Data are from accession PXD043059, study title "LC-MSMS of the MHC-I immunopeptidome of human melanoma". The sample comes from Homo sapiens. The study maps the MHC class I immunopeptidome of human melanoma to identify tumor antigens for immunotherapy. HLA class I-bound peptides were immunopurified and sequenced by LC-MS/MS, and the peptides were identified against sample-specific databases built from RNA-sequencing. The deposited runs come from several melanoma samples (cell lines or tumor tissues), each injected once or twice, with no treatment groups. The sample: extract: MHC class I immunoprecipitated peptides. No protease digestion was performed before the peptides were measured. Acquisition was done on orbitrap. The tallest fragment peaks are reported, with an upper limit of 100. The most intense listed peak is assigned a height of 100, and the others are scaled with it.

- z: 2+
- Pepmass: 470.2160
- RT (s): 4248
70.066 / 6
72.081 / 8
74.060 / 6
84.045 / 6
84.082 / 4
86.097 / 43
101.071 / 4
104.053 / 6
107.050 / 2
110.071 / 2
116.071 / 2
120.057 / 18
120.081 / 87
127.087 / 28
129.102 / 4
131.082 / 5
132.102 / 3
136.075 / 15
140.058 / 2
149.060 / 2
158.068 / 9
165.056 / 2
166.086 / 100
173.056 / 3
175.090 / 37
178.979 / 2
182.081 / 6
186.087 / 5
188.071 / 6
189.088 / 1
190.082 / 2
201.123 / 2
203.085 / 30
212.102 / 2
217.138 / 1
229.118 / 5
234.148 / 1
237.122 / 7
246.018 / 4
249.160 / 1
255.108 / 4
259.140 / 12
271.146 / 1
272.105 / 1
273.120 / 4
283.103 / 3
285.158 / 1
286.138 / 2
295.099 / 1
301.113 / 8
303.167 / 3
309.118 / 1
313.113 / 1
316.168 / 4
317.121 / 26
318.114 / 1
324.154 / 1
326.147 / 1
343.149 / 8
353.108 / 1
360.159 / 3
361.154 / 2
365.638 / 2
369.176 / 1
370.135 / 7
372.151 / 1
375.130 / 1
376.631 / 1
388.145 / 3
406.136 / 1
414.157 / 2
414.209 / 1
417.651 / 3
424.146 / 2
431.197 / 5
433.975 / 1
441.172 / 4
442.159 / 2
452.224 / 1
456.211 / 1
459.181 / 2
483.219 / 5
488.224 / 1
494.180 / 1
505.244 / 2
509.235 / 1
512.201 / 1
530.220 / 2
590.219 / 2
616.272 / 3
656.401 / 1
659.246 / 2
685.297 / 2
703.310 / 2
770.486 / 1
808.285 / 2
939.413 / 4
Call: AMIDGQSAF
P(correct): 99%
Other candidates: none
Formula: C40H62N10O14S
Calculated mass: 938.4168 Da
Protein match: YTH domain-containing family protein 2 (YTHDF2, Q9Y5A9)
Species: Homo sapiens
Measured neutral mass: 938.417 Da
Peak identities: 166.086 [y1+], 237.122 [y2+], 324.154 [y3+], 509.235 [y5+], 203.085 [b2+], 316.168 [b3+], 431.197 [b4+], 488.224 [b5+], 616.272 [b6+], 703.310 [b7+], 685.297 [b7-H2O+], 175.090 [a2+], 173.056 [int DG], 186.087 [int GQ], 201.123 [int ID-CO], 229.118 [int ID], 255.108 [int GQS-H2O], 273.120 [int GQS], 286.138 [int IDG], 301.113 [int DGQ], 360.159 [int MID], 388.145 [int DGQS], 84.045 [imm(Q-NH3)], 86.097 [imm(L/I)], 101.071 [imm(Q)], 104.053 [imm(M)], 120.081 [imm(F)]